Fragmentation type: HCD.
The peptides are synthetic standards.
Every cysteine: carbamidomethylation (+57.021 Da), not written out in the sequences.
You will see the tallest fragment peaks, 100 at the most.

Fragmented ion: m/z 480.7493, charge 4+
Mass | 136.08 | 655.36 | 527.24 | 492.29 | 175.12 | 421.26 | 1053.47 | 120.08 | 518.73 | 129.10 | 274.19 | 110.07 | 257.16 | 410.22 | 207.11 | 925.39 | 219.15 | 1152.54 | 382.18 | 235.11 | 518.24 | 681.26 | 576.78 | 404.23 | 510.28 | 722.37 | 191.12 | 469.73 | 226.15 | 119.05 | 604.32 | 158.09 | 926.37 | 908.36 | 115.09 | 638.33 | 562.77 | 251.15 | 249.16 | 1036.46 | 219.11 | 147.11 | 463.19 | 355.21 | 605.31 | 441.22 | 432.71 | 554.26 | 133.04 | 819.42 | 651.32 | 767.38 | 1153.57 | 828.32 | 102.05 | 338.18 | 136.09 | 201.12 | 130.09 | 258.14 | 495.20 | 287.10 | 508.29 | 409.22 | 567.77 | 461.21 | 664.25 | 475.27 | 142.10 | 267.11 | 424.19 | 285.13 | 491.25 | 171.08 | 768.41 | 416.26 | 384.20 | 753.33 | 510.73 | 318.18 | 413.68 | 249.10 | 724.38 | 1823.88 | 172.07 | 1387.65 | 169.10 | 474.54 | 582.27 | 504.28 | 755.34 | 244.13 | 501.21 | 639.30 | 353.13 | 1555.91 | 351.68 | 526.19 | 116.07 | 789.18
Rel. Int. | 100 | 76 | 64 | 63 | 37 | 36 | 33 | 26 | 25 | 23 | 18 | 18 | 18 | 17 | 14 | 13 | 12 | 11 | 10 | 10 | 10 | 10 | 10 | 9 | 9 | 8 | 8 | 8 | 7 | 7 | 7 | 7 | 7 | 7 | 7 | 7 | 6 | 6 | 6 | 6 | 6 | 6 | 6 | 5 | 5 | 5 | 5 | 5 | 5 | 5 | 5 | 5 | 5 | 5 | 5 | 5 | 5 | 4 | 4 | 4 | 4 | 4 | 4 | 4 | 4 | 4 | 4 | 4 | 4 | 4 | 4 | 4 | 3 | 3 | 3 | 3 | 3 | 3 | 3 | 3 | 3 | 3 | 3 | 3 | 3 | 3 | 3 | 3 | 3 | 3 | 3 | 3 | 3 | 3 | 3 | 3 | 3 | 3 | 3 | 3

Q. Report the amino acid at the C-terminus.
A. Arginine, written R.

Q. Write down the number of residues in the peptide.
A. Residues: 16.

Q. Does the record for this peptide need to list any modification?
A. Modifications to report: none.

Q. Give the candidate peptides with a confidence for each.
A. KPFHQENGDVIYAFVR
Posterior probability: 99%

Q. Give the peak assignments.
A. 136.08 immonium Y, 655.36 y5, 527.24 b9 2+, 492.29 y4, 175.12 y1, 421.26 y3, 1053.47 b9, 120.08 immonium F, 518.73 b9-NH3 2+, 274.19 y2, 110.07 immonium H, 257.16 y2-NH3, 207.11 internal-YA-CO, 1152.54 b10, 235.11 internal-YA, 518.24 b9-H2O 2+, 576.78 b10 2+, 404.23 y3-NH3, 510.28 b4, 191.12 internal-AF-CO, 469.73 b8 2+, 226.15 b2, 158.09 y1-NH3, 638.33 b5, 219.11 internal-AF, 355.21 b3-H2O, 441.22 b7 2+, 432.71 b7-NH3 2+, 767.38 b6, 102.05 immonium E, 287.10 internal-NGD, 567.77 b10-H2O 2+, 461.21 b8-NH3 2+, 475.27 y4-NH3, 285.13 internal-FH, 491.25 internal-DVIY, 384.20 b6 2+, 753.33 internal-PFHQEN, 318.18 internal-AFV, 172.07 internal-NG

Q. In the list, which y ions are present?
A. y1, y2, y3, y4 and y5.

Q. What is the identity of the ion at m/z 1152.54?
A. At m/z 1152.54: b10, corresponding to the first 10 residues (KPFHQENGDV), charge 1+.

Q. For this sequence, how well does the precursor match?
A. -0.5 ppm, based on a calculated m/z of 480.7495.

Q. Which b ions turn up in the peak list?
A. b2, b4, b5, b6, b7, b8, b9 and b10.